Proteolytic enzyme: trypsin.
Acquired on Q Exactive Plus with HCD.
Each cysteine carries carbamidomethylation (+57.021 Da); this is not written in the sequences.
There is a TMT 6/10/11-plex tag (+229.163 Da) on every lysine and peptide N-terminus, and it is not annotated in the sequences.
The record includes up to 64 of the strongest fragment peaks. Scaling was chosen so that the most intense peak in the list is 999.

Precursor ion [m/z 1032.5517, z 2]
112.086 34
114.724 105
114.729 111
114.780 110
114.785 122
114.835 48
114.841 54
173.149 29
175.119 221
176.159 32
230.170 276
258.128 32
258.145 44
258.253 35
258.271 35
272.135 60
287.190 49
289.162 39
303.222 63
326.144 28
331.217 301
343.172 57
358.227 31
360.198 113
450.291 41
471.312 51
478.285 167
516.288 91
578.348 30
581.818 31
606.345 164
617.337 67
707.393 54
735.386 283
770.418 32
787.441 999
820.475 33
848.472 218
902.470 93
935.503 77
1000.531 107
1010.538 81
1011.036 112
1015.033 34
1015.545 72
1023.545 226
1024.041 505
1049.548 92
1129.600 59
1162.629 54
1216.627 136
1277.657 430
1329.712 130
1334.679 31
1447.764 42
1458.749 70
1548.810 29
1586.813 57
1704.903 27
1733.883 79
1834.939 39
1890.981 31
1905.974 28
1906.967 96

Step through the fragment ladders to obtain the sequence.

With a charge of 2+, the precursor at m/z 1032.5517 amounts to 2063.089 Da as a neutral molecule.

We read the y series from the C-terminus, starting from water plus a proton (19.018):
y1 175.119: +156.101 = R
y2 289.162: +114.043 = N
y3 360.198: +71.036 = A
y(n) 516.288: +156.090 = a mass that would fit R, or G + V
y(n) 617.337: +101.049 = T
y(n) 787.441: +170.104 = a mass that would fit A + V, or G + L/I
y(n) 902.470: +115.029 = D
y(n) 1015.545: +113.075 = L/I
y(n) 1129.600: +114.055 = N
y(n) 1216.627: +87.027 = S
y(n) 1329.712: +113.085 = L/I
y(n) 1458.749: +129.037 = E
y(n) 1586.813: +128.064 = Q
y(n) 1733.883: +147.070 = F
From: last y ion; to: whole peptide (MH+); difference: 330.21 = T with the terminal +229.16

Reading from the N-terminal end, the b series starts at a proton (1.007):
b1 331.217: +330.210 = T with the terminal +229.16
b2 478.285: +147.068 = F
b3 606.345: +128.060 = Q
b4 735.386: +129.041 = E
b5 848.472: +113.086 = L/I
b6 935.503: +87.031 = S
b7 1049.548: +114.045 = N
b8 1162.629: +113.081 = L/I
b9 1277.657: +115.028 = D
b10 1334.679: +57.022 = G
b11 1447.764: +113.085 = L/I
b12 1548.810: +101.046 = T
b(n) 1704.903: +156.093 = a mass that would fit R, or G + V
Step from the final b ion to the whole peptide (MH+ - H2O): 341.18 = a gap of unknown composition

What the steps support is TFQELSNLDGLT[156.093 Da]ANR; they leave the rest open. Read L as L or I.

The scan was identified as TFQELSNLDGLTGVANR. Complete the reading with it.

The gap of 156.093 is GV, calculated 156.090.
Calculated mass 2063.085 Da; observed 2063.089 Da.

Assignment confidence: 0.99
Peak annotations: y1 at 175.12, y2 at 289.16, y3 at 360.20, y5 at 516.29, y6 at 617.34, y8 at 787.44, y9 at 902.47, y10 at 1015.55, y11 at 1129.60, y12 at 1216.63, y13 at 1329.71, y14 at 1458.75, y15 at 1586.81, y16 at 1733.88, b1 at 331.22, b2 at 478.29, b3 at 606.35, b4 at 735.39, b5 at 848.47, b6 at 935.50, b7 at 1049.55, b8 at 1162.63, b9 at 1277.66, b10 at 1334.68, b11 at 1447.76, b12 at 1548.81, b14 at 1704.90, y2-NH3 at 272.14, y3-NH3 at 343.17, y8-NH3 at 770.42, a1 at 303.22, a2 at 450.29, a3 at 578.35, a4 at 707.39, a5 at 820.48, parent-H2O++ at 1023.55, parent-NH3++ at 1024.04, internal-TGV at 258.15, Imm-R-NH3 at 112.09, whole tag at 230.17